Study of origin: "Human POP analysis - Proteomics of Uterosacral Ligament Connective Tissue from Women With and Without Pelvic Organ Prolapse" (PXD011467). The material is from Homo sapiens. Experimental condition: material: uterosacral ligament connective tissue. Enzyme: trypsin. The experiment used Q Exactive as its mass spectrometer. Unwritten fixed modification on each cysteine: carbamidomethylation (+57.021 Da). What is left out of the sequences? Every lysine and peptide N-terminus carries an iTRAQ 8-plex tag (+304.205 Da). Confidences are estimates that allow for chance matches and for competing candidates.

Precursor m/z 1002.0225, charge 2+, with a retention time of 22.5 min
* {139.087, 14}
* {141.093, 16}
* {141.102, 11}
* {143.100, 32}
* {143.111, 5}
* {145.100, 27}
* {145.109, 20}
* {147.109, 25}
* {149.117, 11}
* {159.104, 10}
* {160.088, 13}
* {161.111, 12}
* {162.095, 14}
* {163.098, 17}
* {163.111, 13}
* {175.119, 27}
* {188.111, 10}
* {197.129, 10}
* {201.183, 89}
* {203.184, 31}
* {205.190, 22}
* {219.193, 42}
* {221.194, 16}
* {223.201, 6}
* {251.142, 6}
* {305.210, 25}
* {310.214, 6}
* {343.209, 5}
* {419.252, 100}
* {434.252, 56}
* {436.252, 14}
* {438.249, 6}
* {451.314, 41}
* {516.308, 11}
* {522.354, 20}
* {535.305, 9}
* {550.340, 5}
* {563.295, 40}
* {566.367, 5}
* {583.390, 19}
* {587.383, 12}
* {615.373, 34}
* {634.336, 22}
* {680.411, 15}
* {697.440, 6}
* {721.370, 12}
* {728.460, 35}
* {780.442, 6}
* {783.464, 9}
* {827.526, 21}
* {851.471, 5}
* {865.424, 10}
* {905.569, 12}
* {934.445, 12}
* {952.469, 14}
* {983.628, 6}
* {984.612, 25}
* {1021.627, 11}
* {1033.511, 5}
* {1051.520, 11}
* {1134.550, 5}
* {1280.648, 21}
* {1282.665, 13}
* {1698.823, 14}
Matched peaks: 451.314 -> y1; 522.354 -> y2; 780.442 -> y4; 851.471 -> y5; 1282.665 -> y10; 434.252 -> b1; 563.295 -> b2; 634.336 -> b3; 721.370 -> b4; 865.424 -> b6; 952.469 -> b7; 1051.520 -> b8; 934.445 -> b7-H2O; 1033.511 -> b8-H2O; 1134.550 -> b9-H2O; 535.305 -> a2; 305.210 -> cleaved tag
ID: EEASGSSVTAEEAK (confident)
Modifications: only the fixed ones | Formula: C69[13C]14H139N21[15N]2O33 | Theoretical neutral mass: 2002.0316 Da | Mass error: -0.6 ppm | Intensity explained: 26% | Bond coverage: 11 of 13 | Measured neutral mass: 2002.030 Da | Stretches of unproven order: G5-S6